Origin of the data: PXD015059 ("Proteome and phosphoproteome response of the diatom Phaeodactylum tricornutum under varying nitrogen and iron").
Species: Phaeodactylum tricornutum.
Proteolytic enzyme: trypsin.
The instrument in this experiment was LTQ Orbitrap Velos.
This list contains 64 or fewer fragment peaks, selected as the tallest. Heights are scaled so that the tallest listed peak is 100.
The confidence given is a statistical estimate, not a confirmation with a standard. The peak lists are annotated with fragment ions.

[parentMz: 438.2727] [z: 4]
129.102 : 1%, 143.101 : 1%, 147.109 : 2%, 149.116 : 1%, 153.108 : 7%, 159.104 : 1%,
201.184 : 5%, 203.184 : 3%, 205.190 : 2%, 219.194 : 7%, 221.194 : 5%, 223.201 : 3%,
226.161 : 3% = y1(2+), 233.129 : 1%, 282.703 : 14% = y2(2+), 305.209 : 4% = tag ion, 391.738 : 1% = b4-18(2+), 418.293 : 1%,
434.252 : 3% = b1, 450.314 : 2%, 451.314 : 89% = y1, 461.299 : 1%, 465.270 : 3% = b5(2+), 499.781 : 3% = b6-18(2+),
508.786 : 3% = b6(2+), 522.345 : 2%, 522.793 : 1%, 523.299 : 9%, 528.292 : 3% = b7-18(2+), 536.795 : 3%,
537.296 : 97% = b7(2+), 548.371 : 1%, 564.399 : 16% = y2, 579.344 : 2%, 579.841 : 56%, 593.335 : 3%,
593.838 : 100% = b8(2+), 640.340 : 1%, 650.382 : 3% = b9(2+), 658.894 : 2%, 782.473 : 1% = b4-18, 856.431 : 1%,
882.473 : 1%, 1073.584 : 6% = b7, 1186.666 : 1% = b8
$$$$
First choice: (itraq8)-ELRPESGLLK(itraq8) (prob. 0.99)
Share of listed intensity explained: 74% | Bonds covered: 6 of 9 | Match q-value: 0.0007 | Source protein: Isopropylmalate dehydrogenase-like domain-containing protein (PTTT1_LOCUS8286, A0A8J9S3R3) | Protein positions: 129-138 | Taxon: Phaeodactylum tricornutum | Observed mass: 1749.062 Da